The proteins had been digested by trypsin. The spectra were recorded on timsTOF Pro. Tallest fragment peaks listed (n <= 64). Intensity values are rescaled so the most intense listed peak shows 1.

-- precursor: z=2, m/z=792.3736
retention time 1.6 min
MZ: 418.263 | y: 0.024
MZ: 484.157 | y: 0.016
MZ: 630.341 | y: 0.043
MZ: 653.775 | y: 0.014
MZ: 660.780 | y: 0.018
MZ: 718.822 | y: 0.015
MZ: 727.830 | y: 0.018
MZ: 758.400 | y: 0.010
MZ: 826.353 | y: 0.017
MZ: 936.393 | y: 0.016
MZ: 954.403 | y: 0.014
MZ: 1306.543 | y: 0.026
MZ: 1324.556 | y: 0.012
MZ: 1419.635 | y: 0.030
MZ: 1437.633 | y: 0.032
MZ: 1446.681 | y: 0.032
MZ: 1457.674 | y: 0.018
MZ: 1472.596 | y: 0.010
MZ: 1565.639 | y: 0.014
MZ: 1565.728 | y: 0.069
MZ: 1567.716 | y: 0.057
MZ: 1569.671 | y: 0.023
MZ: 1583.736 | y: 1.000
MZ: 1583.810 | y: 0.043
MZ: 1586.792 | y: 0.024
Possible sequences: {"HGC(cam)EVDKQPDGTLK": "very strong, 99%"}
Mods: carbamidomethylation on C3; Precursor mass error: -5.2 ppm; Intensity explained: 81%; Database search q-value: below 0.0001; Observed mass: 1582.733 Da; Residues whose order the peaks leave open: G2-E4, V5-K7, P9-D10, G11-T12
Annotation:
418.263  y4
484.157  b4
630.341  y6
653.775  b12-18^2
758.400  y7
826.353  b7
936.393  b8-18
954.403  b8
1306.543  b12-18
1324.556  b12
1419.635  b13-18
1437.633  b13
1446.681  y13
1583.736  precursor